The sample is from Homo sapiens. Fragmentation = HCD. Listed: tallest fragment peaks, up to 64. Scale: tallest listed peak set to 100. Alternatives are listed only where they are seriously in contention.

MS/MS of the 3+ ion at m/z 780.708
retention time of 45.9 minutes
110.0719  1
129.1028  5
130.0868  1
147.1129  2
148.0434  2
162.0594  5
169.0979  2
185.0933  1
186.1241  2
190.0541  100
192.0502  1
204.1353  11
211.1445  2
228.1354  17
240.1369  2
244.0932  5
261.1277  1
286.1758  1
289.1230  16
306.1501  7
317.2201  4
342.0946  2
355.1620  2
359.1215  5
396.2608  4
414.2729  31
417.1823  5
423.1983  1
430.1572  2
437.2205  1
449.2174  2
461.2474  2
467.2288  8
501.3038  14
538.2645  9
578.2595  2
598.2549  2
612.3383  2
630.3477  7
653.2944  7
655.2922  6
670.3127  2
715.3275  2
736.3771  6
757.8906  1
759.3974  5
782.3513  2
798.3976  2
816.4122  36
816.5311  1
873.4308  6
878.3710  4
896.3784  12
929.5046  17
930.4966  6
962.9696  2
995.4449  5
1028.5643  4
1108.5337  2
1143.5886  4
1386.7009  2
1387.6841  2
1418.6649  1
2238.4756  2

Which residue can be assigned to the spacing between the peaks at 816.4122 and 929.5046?
Taking the difference yields 113.0924, in agreement with leucine or isoleucine (L/I), residue mass 113.0841.

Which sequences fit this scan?
[Acetyl]-M[Oxidation]VQPSGGPAADQDVLGEESPLGK 0.99

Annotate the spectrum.
y1-H2O (129.10), y1-NH3 (130.09), y1 (147.11), a1 (162.06), internal PA (169.10), internal PS (185.09), y2-H2O (186.12), b1 (190.05), y2 (204.14), internal PL (211.14), internal VQ (228.14), internal PAA (240.14), internal DQ (244.09), a2 (261.13), b2 (289.12), y3 (317.22), internal PAAD (355.16), internal DQD (359.12), y4-H2O (396.26), y4 (414.27), b3 (417.18), internal ADQD (430.16), internal PSGGPA (467.23), y5 (501.30), y6-H2O (612.34), y6 (630.35), y7 (759.40), y8-H2O (798.40), y8 (816.41), y9 (929.50), y10 (1028.56), y11 (1143.59)

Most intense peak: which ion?
m/z 190.0541 is labelled b1, which refers to the first residue (M), charge 1+.

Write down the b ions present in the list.
b1, b2 and b3.

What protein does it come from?
NF-kappa-B essential modulator (IKBKG, Q9Y6K9), residues 13 to 35.

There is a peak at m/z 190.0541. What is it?
For m/z 190.0541, the assignment is b1: the first residue (M), charge 1+.